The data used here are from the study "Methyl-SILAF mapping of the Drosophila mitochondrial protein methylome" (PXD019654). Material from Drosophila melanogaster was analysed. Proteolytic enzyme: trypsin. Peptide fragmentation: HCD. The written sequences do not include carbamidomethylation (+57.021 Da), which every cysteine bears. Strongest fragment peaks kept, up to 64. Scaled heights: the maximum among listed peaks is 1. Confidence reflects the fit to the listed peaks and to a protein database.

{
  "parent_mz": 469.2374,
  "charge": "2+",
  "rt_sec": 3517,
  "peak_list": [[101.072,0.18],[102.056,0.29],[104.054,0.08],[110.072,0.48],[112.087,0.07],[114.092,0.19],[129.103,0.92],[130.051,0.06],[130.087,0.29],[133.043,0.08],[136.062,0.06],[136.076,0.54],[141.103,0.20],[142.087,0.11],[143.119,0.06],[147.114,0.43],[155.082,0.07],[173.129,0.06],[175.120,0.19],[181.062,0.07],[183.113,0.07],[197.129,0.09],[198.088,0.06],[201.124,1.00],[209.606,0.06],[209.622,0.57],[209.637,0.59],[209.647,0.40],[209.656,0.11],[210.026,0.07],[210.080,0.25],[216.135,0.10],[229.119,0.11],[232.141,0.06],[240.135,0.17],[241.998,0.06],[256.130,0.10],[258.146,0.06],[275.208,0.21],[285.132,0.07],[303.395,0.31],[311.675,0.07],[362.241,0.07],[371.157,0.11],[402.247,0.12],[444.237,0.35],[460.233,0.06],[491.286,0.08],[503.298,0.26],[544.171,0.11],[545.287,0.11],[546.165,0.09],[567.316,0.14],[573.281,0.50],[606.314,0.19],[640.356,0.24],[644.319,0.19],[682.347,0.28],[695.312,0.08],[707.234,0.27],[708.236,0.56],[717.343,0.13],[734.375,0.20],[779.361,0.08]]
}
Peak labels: 102.056 -> imm. E | 114.092 -> a1 | 129.103 -> y1-H2O | 130.087 -> y1-NH3 | 136.076 -> imm. Y | 142.087 -> b1 | 147.114 -> y1 | 256.130 -> b2 | 275.208 -> y2 | 371.157 -> b3 | 460.233 -> prec-H2O 2+ | 567.316 -> y4 | 682.347 -> y5 | 779.361 -> y6-NH3
Likeliest peptide: [Formyl]-LNDYEKK (confidence 90%)
PTMs: formylation on the N-terminus
Formula: C41H64N10O15
Calculated monoisotopic mass: 936.4553 Da
From protein: Malate dehydrogenase, mitochondrial (Mdh2, Q9VEB1)
Observed mass: 936.460 Da